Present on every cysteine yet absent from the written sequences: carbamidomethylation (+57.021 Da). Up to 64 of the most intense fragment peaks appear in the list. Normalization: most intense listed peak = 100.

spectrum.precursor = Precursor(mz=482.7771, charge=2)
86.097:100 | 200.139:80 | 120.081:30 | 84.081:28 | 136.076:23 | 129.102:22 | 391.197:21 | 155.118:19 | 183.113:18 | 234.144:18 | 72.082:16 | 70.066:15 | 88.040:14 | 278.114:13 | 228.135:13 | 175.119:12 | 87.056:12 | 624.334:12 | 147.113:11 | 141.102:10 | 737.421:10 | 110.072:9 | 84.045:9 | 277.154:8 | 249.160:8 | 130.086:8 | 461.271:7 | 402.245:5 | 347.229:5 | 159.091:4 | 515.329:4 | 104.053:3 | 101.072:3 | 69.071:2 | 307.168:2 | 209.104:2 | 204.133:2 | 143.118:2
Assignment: NILYNISK
Confidence: very strong, 99%
Modified residues: none; Calculated monoisotopic mass: 963.5389 Da; Precursor mass error: +0.7 ppm
Labelled peaks: 84.081 Imm-K-NH3, 86.097 Imm-L/I, 87.056 a1, 129.102 y1-H2O, 130.086 y1-NH3, 136.076 Imm-Y, 147.113 y1, 200.139 a2, 228.135 b2, 234.144 y2, 249.160 internal LY-CO, 277.154 internal LY, 278.114 internal YN, 347.229 y3, 391.197 internal LYN, 461.271 y4, 624.334 y5, 737.421 y6

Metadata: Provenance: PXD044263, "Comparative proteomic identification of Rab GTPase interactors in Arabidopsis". The specimen is from Arabidopsis thaliana. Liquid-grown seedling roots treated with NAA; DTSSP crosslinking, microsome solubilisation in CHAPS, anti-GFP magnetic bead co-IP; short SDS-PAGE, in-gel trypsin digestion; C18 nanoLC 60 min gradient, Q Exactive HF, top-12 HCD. The sample: strain: Col-0; material: roots; treatment: naphthyl acetic acid; dose: 5 µM; time: 3 days after treatment (17 days growth); medium: 0.3x Murashige and Skoog, 1% sucrose, liquid; extract: anti-GFP co-immunoprecipitation of crosslinked microsomes. Proteins were subjected to digestion with trypsin.